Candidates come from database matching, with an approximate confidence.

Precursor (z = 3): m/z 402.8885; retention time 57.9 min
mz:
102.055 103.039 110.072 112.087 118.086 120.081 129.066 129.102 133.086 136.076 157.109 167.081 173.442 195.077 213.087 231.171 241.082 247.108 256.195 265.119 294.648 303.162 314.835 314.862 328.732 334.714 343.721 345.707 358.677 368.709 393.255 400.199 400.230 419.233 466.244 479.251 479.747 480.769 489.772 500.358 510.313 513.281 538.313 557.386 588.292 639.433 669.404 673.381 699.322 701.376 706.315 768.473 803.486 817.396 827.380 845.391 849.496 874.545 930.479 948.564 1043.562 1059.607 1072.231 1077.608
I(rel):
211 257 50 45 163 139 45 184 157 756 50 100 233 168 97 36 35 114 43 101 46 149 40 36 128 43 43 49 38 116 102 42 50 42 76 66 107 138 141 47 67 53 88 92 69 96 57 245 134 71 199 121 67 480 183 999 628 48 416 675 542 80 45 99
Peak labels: 102.055 a1, 112.087 imm R-NH3, 118.086 y1, 136.076 imm Y, 231.171 y2, 241.082 b2-H2O, 328.732 y5(2+), 393.255 y6(2+), 479.747 b7-H2O(2+), 500.358 y4, 639.433 y5-NH3, 768.473 y6-NH3, 845.391 b6-H2O, 948.564 y7, 1059.607 y8-H2O, 1077.608 y8
Peptide call: EEYERRLLV
Estimated probability: 99%
Chemical formula: C53H87N15O17 | Precursor error: +2.7 ppm | Bond coverage: 7 of 8 | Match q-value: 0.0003 | From protein: Ras GTPase-activating protein nGAP (RASAL2, Q9UJF2) | Species: Homo sapiens | Measured neutral mass: 1205.644 Da | Order not shown by the fragments: R6-L7

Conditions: The specimen is from Homo sapiens. HLA class I immunopeptidome of a patient-derived epithelioid mesothelioma cell line, explored to find candidate tumor antigens (cancer testis antigens, endogenous retrovirus-derived and modified peptides) for vaccines. HLA-I peptides were immunoprecipitated from one cell line and fractionated into 10 pooled RP-HPLC fractions, each analysed by LC-MS/MS. Enzyme: none (no digestion step). The mass spectrometer used for acquisition was Orbitrap Fusion.